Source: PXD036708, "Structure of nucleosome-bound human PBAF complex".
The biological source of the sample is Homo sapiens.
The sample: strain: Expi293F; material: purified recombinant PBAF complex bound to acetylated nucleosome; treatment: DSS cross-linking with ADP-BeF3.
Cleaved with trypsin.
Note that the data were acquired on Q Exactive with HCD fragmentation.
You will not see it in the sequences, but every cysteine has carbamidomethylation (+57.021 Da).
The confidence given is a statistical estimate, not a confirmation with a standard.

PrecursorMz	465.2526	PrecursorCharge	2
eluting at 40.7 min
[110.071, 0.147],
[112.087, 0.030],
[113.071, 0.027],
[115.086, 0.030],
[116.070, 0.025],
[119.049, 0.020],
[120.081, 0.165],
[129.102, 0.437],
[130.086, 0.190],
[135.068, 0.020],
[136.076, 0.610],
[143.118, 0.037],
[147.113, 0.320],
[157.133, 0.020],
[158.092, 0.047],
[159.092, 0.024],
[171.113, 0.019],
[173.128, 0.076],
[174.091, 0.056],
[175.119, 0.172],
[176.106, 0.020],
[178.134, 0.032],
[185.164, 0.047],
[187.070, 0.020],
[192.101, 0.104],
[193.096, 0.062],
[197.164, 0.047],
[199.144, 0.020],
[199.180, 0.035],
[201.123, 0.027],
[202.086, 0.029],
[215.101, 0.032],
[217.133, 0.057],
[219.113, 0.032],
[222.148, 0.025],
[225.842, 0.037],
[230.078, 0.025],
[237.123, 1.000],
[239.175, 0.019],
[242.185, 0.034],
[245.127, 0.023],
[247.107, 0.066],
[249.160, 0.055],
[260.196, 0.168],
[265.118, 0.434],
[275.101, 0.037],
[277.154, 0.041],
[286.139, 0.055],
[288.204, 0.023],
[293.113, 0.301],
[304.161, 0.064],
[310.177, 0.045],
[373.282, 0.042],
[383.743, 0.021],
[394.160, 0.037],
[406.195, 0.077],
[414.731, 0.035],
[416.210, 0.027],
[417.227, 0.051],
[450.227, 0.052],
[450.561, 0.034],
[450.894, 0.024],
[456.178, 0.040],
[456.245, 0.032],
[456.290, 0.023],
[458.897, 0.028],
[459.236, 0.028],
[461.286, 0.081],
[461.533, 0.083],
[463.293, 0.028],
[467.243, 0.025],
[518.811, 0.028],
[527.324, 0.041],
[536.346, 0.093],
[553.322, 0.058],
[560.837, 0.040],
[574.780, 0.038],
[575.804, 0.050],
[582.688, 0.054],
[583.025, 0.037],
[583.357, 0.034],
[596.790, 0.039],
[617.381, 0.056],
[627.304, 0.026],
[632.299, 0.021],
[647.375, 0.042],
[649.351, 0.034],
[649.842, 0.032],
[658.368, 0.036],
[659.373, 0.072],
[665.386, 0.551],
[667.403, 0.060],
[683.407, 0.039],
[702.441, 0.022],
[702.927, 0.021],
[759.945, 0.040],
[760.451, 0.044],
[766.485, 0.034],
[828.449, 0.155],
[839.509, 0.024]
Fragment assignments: [(147.113, "y1"), (260.196, "y2"), (373.282, "y3"), (536.346, "y4"), (665.386, "y5"), (828.449, "y6"), (414.731, "y6²⁺"), (265.118, "b2"), (394.160, "b3"), (129.102, "y1-H2O"), (130.086, "y1-NH3"), (242.185, "y2-H2O"), (647.375, "y5-H2O"), (247.107, "b2-H2O"), (237.123, "a2"), (456.245, "precursor-H2O²⁺"), (249.160, "internal-YI-CO"), (275.101, "internal-YE-H2O"), (277.154, "internal-YI"), (293.113, "internal-YE"), (406.195, "internal-EYI"), (456.178, "internal-YEY"), (136.076, "Y immonium")]
Call: TYEYIIK, probability 99%
Modifications: none
Formula: C45H68N8O13
Precursor error: +0.1 ppm
Explained intensity: 59%
Bonds covered: 6 of 6
Termini: one end was not made by the enzyme
Order taken from the database: none